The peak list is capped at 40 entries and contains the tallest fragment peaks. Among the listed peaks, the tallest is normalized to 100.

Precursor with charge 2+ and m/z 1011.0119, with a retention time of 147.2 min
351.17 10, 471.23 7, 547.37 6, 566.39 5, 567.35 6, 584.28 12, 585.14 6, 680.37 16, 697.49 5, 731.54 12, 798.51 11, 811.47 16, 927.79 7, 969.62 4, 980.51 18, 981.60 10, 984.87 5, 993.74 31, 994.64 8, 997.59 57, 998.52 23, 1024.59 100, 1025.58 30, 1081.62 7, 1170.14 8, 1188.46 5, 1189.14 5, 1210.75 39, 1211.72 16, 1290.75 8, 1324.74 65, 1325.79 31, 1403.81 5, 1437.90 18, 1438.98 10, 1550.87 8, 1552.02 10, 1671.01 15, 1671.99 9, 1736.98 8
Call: [+57.0215]-LNGELINWPESFNVFGK
Confidence: 0.65
Competing matches: none
Ion assignments:
m/z 351.17: y3
m/z 471.23: b4
m/z 547.37: y5-NH3
m/z 566.39: b5-H2O
m/z 567.35: b5-NH3
m/z 584.28: b5
m/z 680.37: b6-NH3
m/z 697.49: b6
m/z 798.51: y7
m/z 811.47: b7
m/z 969.62: a8
m/z 980.51: b8-NH3
m/z 981.60: b8-NH3 isotope
m/z 997.59: b8
m/z 998.52: b8 isotope
m/z 1024.59: y9
m/z 1025.58: y9 isotope
m/z 1210.75: y10
m/z 1211.72: y10 isotope
m/z 1324.74: y11
m/z 1325.79: y11 isotope
m/z 1437.90: y12
m/z 1438.98: y12 isotope
m/z 1550.87: y13
m/z 1671.01: b14
m/z 1671.99: b14 isotope
m/z 1736.98: y15

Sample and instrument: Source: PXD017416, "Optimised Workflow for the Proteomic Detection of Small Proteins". The sample comes from Bacillus subtilis subsp. subtilis str. 168. Recorded for this sample: strain: 168 trp+; material: cells; extract: trypsin digest; method: LTQ Orbitrap Elite, CID. Protease for the digest: trypsin. Frag. method: CID. Fragment masses are of low resolution, good to about 0.5 m/z.